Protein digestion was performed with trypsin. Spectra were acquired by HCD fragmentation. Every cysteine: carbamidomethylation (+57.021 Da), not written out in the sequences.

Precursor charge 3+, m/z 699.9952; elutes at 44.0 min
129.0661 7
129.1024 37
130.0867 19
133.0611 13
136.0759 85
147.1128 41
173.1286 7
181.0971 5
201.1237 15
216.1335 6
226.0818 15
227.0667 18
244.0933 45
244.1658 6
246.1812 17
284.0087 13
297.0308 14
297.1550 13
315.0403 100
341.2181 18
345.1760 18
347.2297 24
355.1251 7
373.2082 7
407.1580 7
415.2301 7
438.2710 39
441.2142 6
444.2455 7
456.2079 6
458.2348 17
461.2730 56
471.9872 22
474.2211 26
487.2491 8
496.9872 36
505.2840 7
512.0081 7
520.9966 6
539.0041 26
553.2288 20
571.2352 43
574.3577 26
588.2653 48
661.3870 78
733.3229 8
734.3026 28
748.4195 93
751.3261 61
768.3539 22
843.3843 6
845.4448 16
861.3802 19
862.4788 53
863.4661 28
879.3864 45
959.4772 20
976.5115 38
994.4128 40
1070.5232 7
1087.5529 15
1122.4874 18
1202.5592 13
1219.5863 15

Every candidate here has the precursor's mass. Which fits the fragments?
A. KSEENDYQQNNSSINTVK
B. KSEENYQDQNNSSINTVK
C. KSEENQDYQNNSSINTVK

The peptide is KSEENYQDQNNSSINTVK (B).

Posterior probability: 0.99
Matched peaks: y7 748.4195, Imm-Y 136.0759, y6 661.3870, b6 751.3261, y4 461.2730, b5 588.2653, int. EN 244.0933, b7 879.3864, b5-NH3 571.2352, y1 147.1128, b8 994.4128, y9 976.5115, y1-H2O 129.1024, b6-NH3 734.3026, b4 474.2211, y5 574.3577, y3 347.2297, y9-NH3 959.4772, b9-NH3++ 553.2288, y1-NH3 130.0867, b7-H2O 861.3802, b3 345.1760, b9 1122.4874, y2 246.1812, y8-NH3 845.4448, int. SI 201.1237, y11 1219.5863, y10-NH3 1087.5529, int. EN-H2O 226.0818, y11-NH3 1202.5592, b6-H2O 733.3229, y4-NH3 444.2455, int. SI-CO 173.1286, int. ENY 407.1580, b2 216.1335, b4-H2O 456.2079